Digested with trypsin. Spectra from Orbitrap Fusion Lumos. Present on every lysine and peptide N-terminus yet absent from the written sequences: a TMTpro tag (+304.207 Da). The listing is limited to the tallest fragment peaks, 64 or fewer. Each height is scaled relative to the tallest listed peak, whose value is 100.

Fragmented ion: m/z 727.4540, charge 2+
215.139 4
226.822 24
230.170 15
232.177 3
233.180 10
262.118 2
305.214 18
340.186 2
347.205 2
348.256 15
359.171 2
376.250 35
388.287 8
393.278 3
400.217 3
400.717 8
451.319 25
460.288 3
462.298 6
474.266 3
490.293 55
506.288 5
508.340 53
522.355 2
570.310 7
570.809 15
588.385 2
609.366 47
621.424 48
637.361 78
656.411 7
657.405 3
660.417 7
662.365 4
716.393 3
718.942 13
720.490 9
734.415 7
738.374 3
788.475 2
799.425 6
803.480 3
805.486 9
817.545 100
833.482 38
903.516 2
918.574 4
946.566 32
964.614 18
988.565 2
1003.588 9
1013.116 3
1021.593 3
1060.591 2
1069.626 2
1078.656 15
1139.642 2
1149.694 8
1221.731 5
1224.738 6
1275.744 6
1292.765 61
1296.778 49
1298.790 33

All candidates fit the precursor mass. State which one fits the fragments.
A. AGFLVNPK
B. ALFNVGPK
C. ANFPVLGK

C, sequence ANFPVLGK. Count the b and y ions that match: 4 for A, 4 for B and 14 for C.

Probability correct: 99%
Marked peaks:
internal NF 262.118
whole tag 305.214
a1 348.256
internal NFP 359.171
b1 376.250
y1 451.319
a2 462.298
b2 490.293
y2 508.340
a3 609.366
y3 621.424
b3 637.361
p-NH3++ 718.942
y4 720.490
b4 734.415
a5 805.486
y5 817.545
b5 833.482
a6 918.574
b6 946.566
y6 964.614
b7 1003.588
y7 1078.656